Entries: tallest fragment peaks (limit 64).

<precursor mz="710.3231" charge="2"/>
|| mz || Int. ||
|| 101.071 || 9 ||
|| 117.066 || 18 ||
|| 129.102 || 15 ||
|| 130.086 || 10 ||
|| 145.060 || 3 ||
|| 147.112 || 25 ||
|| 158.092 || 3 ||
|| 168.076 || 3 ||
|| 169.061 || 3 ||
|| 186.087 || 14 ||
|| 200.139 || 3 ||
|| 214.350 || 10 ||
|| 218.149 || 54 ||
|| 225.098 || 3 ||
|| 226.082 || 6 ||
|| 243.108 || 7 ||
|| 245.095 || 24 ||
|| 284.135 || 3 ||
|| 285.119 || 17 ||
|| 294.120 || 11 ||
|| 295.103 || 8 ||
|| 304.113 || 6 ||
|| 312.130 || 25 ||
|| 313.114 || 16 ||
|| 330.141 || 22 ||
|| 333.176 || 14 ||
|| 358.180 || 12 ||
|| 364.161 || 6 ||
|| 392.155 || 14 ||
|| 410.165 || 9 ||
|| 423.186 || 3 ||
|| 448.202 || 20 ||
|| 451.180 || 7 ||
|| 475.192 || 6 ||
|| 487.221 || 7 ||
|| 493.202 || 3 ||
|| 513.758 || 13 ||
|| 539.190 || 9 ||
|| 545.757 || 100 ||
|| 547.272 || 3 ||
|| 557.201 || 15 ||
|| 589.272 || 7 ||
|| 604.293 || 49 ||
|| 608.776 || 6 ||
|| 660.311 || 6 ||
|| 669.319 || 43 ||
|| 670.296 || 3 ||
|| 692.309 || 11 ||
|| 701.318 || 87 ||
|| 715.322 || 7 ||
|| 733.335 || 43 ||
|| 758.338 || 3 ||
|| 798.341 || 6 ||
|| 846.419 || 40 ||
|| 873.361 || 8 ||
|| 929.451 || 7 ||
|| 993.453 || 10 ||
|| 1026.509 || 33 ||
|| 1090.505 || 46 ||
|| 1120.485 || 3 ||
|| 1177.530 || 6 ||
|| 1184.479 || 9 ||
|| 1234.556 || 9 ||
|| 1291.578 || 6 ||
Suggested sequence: QGGSPM(+15.99)IEGVDDAK (0.99)
Calculated monoisotopic mass: 1418.6348 Da; Source protein: Unconventional myosin-Va (Myo5a, Q99104); Taxon: Mus musculus; Observed mass: 1418.632 Da; Order not shown by the fragments: none
Interpreted peaks:
147.11,y1
218.15,y2
333.18,y3
448.20,y4
547.27,y5
604.29,y6
733.34,y7
846.42,y8
993.45,y9
1090.51,y10
545.76,y10++
1177.53,y11
589.27,y11++
1234.56,y12
1291.58,y13
186.09,b2
243.11,b3
330.14,b4
129.10,y1-H2O
130.09,y1-NH3
200.14,y2-H2O
715.32,y7-H2O
929.45,y9-CH4SO
1026.51,y10-CH4SO
513.76,y10-CH4SO++
608.78,y12-H2O++
168.08,b2-H2O
169.06,b2-NH3
225.10,b3-H2O
226.08,b3-NH3
312.13,b4-H2O
313.11,b4-NH3
410.17,b5-NH3
557.20,b6-NH3
798.34,b8-H2O
1184.48,b12-H2O
101.07,a1
158.09,a2
701.32,parent-H2O++
117.07,internal-GS-CO
145.06,internal-GS
245.10,internal-PM(+15.99)
358.18,internal-PM(+15.99)I
487.22,internal-PM(+15.99)IE

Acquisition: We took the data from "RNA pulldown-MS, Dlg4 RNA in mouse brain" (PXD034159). Derived from Mus musculus. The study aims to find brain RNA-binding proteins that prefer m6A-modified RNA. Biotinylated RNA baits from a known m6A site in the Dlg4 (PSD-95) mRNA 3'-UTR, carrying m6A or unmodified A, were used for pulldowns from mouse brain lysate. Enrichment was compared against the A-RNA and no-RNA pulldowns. Recorded for this sample: material: brain lysate; extract: RNA pulldown eluate (biotin elution). Protease for the digest: trypsin. Instrument used: Q Exactive HF.